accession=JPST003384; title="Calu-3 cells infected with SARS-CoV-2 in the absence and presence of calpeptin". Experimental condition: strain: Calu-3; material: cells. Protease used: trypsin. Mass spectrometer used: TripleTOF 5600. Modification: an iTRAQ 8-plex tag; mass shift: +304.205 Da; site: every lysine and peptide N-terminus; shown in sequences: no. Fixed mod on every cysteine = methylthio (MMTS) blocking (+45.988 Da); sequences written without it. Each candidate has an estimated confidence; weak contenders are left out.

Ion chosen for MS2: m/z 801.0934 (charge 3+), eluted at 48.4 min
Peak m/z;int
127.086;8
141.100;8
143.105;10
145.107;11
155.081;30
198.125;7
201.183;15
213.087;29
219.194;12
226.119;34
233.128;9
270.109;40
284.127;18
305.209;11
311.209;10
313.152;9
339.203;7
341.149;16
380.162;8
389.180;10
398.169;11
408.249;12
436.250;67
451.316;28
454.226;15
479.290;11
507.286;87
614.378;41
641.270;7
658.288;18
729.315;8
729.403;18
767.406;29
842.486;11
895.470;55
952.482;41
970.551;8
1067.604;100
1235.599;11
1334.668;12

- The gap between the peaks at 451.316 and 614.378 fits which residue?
  The gap comes to 163.062. The residue that fits is tyrosine (Y), residue mass 163.063.

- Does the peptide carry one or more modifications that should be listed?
  None to report.

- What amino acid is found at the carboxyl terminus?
  Lysine [K].

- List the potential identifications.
  MAPYQGPDAVPGALDYK (almost certain)

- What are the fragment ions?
  127.086 = internal GP-CO, 155.081 = internal GP, 213.087 = internal PD, 226.119 = internal PGA, 270.109 = internal GPD, 305.209 = cleaved tag, 339.203 = internal PGAL, 389.180 = internal PYQ, 436.250 = b1, 451.316 = y1, 454.226 = internal PGALD, 479.290 = a2, 507.286 = b2, 614.378 = y2, 729.403 = y3, 767.406 = b4, 842.486 = y4, 895.470 = b5, 952.482 = b6, 970.551 = y6, 1067.604 = y7, 1235.599 = b9, 1334.668 = b10

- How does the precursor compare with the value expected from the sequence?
  Expected m/z 801.0942; deviation -1.0 ppm.